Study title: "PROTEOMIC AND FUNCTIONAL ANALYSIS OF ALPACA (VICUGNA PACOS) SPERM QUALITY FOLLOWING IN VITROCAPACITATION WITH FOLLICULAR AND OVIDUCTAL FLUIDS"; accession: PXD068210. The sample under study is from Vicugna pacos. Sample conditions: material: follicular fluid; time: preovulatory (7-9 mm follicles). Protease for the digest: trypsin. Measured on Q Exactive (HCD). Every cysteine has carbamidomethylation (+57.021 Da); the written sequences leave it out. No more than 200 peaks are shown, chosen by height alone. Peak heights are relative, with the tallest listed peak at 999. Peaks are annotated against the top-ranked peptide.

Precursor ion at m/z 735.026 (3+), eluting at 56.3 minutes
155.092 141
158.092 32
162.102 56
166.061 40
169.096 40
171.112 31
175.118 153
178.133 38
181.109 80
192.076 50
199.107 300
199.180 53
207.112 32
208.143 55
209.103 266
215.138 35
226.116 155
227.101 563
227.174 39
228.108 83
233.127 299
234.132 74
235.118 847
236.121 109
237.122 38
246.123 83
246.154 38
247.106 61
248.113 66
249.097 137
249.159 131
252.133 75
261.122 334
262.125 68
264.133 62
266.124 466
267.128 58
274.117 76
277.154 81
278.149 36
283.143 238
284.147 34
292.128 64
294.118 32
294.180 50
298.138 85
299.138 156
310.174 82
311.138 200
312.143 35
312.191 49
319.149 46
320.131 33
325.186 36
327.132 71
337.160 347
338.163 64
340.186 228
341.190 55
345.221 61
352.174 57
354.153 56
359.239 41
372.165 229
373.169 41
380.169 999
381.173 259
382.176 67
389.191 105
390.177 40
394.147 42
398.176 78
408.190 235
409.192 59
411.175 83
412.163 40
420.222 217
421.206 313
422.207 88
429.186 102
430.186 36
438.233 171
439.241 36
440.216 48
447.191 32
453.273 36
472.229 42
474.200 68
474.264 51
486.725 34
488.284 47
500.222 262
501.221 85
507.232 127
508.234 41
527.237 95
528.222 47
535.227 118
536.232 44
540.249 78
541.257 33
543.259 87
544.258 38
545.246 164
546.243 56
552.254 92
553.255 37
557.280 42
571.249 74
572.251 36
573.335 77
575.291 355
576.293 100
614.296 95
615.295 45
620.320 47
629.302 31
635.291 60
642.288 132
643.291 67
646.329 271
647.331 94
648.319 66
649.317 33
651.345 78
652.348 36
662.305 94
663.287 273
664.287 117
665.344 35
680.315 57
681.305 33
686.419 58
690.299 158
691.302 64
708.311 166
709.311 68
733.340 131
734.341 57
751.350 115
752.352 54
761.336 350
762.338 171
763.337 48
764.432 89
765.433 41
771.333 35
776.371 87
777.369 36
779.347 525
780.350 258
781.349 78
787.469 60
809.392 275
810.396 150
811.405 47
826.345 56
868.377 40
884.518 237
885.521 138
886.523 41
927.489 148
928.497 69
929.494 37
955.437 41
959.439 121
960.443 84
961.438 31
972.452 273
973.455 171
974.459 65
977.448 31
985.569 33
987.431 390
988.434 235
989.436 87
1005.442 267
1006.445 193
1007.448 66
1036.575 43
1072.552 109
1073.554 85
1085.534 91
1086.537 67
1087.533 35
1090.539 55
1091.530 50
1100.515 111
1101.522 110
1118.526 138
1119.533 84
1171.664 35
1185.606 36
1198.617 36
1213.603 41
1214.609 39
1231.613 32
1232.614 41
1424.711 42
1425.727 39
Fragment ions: 310.174 = y2 | 438.233 = y3 | 575.291 = y4 | 646.329 = y5 | 809.392 = y6 | 972.452 = y7 | 486.725 = y7^2 | 1085.534 = y8 | 1198.617 = y9 | 1424.711 = y11 | 235.118 = b2 | 398.176 = b3 | 545.246 = b4 | 708.311 = b5 | 779.347 = b6 | 390.177 = b6^2 | 1005.442 = b8 | 1118.526 = b9 | 1231.613 = b10 | 420.222 = y3-18 | 421.206 = y3-17 | 557.280 = y4-18 | 629.302 = y5-17 | 380.169 = b3-18 | 527.237 = b4-18 | 690.299 = b5-18 | 761.336 = b6-18 | 987.431 = b8-18 | 1100.515 = b9-18 | 1213.603 = b10-18 | 680.315 = a5 | 751.350 = a6 | 977.448 = a8 | 298.138 = int APE | 337.160 = int AHQ | 340.186 = int PEL | 372.165 = int YAH | 382.176 = int FYA | 408.190 = int PYF | 429.186 = int HQY | 440.216 = int LYY | 474.200 = int YFY | 500.222 = int YAHQ | 535.227 = int YYAH | 571.249 = int PYFY | 642.288 = int PYFYA | 236.121 = b2 iso1 | 237.122 = b2 iso2 | 338.163 = int AHQ iso1 | 341.190 = int PEL iso1 | 373.169 = int YAH iso1 | 381.173 = b3-18 iso1 | 409.192 = int PYF iso1 | 422.207 = y3-17 iso1 | 430.186 = int HQY iso1 | 439.241 = y3 iso1 | 501.221 = int YAHQ iso1 | 536.232 = int YYAH iso1 | 572.251 = int PYFY iso1 | 576.293 = y4 iso1 | 643.291 = int PYFYA iso1 | 647.331 = y5 iso1 | 691.302 = b5-18 iso1 | 709.311 = b5 iso1 | 752.352 = a6 iso1 | 762.338 = b6-18 iso1 | 763.337 = b6-18 iso2 | 780.350 = b6 iso1 | 781.349 = b6 iso2 | 810.396 = y6 iso1 | 811.405 = y6 iso2 | 973.455 = y7 iso1 | 974.459 = y7 iso2 | 988.434 = b8-18 iso1 | 989.436 = b8-18 iso2 | 1006.445 = b8 iso1 | 1007.448 = b8 iso2 | 1086.537 = y8 iso1 | 1087.533 = y8 iso2 | 1101.522 = b9-18 iso1 | 1119.533 = b9 iso1 | 1214.609 = b10-18 iso1 | 1232.614 = b10 iso1 | 1425.727 = y11 iso1
Top candidate: HPYFYAPELLYYAHQYK - near certain, 99%
Modified residues: none
Monoisotopic mass: 2202.0575 Da
Intensity explained: 55%
Bonds covered: 13 of 16
Protein match: Albumin (ALB, A0A6I9IHM8)
Residues: 169-185
Measured neutral mass: 2202.056 Da
Residues the ladder does not order: H1-P2, P7-E8, Y16-K17